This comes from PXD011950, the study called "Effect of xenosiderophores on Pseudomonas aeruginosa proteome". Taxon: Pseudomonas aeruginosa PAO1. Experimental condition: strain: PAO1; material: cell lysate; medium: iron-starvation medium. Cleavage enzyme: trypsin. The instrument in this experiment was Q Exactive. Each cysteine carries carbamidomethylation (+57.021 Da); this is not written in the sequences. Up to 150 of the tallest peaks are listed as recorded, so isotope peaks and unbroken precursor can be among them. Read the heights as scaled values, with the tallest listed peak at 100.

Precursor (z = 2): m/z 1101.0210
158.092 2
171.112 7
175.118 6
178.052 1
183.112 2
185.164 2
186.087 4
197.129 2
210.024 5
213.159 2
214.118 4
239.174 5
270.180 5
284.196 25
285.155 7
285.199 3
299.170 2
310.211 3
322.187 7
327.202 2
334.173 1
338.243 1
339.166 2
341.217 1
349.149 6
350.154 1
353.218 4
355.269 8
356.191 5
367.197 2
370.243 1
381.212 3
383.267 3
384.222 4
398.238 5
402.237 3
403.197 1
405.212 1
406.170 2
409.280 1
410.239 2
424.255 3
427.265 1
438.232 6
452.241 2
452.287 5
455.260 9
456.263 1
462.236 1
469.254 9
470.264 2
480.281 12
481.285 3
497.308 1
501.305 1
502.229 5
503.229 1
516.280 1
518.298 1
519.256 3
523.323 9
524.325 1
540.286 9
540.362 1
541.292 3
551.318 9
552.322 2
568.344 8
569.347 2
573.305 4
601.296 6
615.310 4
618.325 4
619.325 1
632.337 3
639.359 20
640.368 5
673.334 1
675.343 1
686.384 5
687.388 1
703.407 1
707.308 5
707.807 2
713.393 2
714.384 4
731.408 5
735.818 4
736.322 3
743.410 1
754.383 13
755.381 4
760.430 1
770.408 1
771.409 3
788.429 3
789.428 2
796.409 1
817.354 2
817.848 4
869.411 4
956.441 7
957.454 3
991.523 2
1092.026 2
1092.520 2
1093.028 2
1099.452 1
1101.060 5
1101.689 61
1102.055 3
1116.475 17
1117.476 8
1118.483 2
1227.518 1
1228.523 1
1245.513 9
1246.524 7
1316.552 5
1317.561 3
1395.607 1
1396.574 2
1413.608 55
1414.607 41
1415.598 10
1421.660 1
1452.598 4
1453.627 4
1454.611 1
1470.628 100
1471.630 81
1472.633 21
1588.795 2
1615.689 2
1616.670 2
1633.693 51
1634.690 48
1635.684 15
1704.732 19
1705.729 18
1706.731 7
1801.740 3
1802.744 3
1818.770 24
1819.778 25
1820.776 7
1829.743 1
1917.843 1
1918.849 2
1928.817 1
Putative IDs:
1. IGLVNAYGPAECSDDVAFFR: high
Elemental formula: C98H145N25O31S | Precursor mass error: +0.7 ppm | Bond coverage: 18 of 19 | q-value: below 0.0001 | Source protein: PvdL (pvdL, Q9I157) | Species: Pseudomonas aeruginosa | Precursor neutral mass: 2200.027 Da | Stretches of unproven order: I1-G2
Fragment ions:
* 158.092 = y1-NH3
* 171.112 = b2
* 175.118 = y1
* 185.164 = int(LV-CO)
* 186.087 = int(NA)
* 213.159 = int(LV)
* 214.118 = int(VN)
* 270.180 = int(GLV)
* 284.196 = b3
* 285.155 = int(VNA)
* 285.199 = b3 iso1
* 322.187 = y2
* 327.202 = int(LVN)
* 349.149 = int(NAY)
* 350.154 = int(NAY) iso1
* 355.269 = a4
* 383.267 = b4
* 384.222 = int(GLVN)
* 398.238 = int(LVNA)
* 406.170 = int(NAYG)
* 469.254 = y3
* 480.281 = b5-NH3
* 481.285 = b5-NH3 iso1
* 497.308 = b5
* 540.286 = y4
* 541.292 = y4 iso1
* 551.318 = b6-NH3
* 552.322 = b6-NH3 iso1
* 568.344 = b6
* 569.347 = b6 iso1
* 639.359 = y5
* 640.368 = y5 iso1
* 703.407 = a7
* 707.308 = y12++
* 707.807 = y12++ iso1
* 713.393 = b7-H2O
* 714.384 = b7-NH3
* 731.408 = b7
* 735.818 = y13++
* 736.322 = y13++ iso1
* 754.383 = y6
* 755.381 = y6 iso1
* 760.430 = a8
* 771.409 = b8-NH3
* 788.429 = b8
* 789.428 = b8 iso1
* 817.354 = y14++
* 869.411 = y7
* 956.441 = y8
* 1116.475 = y9
* 1117.476 = y9 iso1
* 1118.483 = y9 iso2
* 1227.518 = y10-H2O
* 1228.523 = y10-H2O iso1
* 1245.513 = y10
* 1246.524 = y10 iso1
* 1316.552 = y11
* 1317.561 = y11 iso1
* 1395.607 = y12-H2O
* 1396.574 = y12-NH3
* 1413.608 = y12
* 1414.607 = y12 iso1
* 1470.628 = y13
* 1471.630 = y13 iso1
* 1472.633 = y13 iso2
* 1615.689 = y14-H2O
* 1616.670 = y14-NH3
* 1633.693 = y14
* 1634.690 = y14 iso1
* 1635.684 = y14 iso2
* 1704.732 = y15
* 1705.729 = y15 iso1
* 1706.731 = y15 iso2
* 1801.740 = y16-NH3
* 1802.744 = y16-NH3 iso1
* 1818.770 = y16
* 1819.778 = y16 iso1
* 1820.776 = y16 iso2
* 1917.843 = y17